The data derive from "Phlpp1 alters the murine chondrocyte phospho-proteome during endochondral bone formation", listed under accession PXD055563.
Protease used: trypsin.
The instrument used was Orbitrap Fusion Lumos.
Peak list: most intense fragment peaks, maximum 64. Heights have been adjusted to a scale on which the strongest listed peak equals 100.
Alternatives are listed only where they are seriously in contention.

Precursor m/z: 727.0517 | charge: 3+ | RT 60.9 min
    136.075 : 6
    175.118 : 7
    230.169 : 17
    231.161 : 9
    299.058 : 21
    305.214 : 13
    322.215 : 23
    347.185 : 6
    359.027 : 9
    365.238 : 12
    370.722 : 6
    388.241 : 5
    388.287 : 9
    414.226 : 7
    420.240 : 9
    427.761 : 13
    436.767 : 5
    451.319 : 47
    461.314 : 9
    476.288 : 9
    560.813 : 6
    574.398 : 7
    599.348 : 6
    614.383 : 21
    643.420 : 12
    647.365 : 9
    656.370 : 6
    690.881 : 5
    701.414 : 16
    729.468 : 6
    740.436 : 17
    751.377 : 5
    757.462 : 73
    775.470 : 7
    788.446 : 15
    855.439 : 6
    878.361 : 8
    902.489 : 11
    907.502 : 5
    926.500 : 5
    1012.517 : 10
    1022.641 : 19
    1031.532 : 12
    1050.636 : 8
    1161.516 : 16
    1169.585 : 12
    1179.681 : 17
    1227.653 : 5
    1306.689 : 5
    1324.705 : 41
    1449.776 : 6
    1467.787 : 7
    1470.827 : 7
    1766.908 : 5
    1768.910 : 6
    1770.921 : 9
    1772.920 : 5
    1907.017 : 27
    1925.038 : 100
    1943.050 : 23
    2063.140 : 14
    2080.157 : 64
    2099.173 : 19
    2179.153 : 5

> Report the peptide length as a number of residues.
It contains 13 residues.

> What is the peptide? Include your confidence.
(+304.21)-RLS(+79.97)NPPVENSSYK(+304.21), probability 0.99

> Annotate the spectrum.
immonium Y 136.075
b1^2 231.161
cleaved tag 305.214
b3-H3PO4^2 322.215
b5-H3PO4^2 427.761
y1 451.319
b1 461.314
b6-H3PO4^2 476.288
b2 574.398
y2 614.383
b3-H3PO4 643.420
b9-H3PO4^2 647.365
b10-H3PO4^2 690.881
y3 701.414
b4-H3PO4 757.462
y4 788.446
b4 855.439
y5 902.489
y6 1031.532
b7-H3PO4 1050.636
b8-H3PO4 1179.681
y8 1227.653
y9-H2O 1306.689
y9 1324.705
b11-H3PO4 1467.787

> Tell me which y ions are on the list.
y1, y2, y3, y4, y5, y6, y8 and y9.

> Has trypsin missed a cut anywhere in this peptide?
The number of missed sites is 1: after R1.

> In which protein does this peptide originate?
MORC family CW-type zinc finger protein 3 (Morc3, F7BJB9), residues 561 to 573.

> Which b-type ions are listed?
b1, b2 and b4.